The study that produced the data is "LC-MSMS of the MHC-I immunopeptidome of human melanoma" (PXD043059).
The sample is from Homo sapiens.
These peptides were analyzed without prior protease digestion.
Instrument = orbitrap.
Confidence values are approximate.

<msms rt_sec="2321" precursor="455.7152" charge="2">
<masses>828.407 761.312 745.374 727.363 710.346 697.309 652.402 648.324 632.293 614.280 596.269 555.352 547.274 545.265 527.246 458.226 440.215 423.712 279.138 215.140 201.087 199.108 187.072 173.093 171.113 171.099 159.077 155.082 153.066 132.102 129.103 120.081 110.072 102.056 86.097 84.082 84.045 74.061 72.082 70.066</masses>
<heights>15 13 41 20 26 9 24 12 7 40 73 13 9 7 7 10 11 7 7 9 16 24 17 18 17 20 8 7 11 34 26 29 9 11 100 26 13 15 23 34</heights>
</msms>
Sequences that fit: {"TPTSASSM(ox)L": "85%", "TLENSSLM(ox)": "10%"}
Modified residues: oxidation on M8
Elemental formula: C36H63N9O16S
Precursor error: +4.9 ppm
Matched intensity: 47%
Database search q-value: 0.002
Protein match: Phosphatidylinositide phosphatase SAC2 (INPP5F, Q9Y2H2)
Species: Homo sapiens
Neutral mass: 909.416 Da
Fragment matches, taking the likeliest candidate:
mz,ion
70.066,imm P
74.061,a_1+
86.097,imm L/I
132.102,y_1+
171.113,a_2+
199.108,b_2+
215.140,y_2-CH4SO+
279.138,y_2+
440.215,b_5-H2O+
458.226,b_5+
527.246,b_6-H2O+
547.274,y_6-CH4SO+
614.280,b_7-H2O+
632.293,b_7+
648.324,y_7-CH4SO+
745.374,y_8-CH4SO+
761.312,b_8-H2O+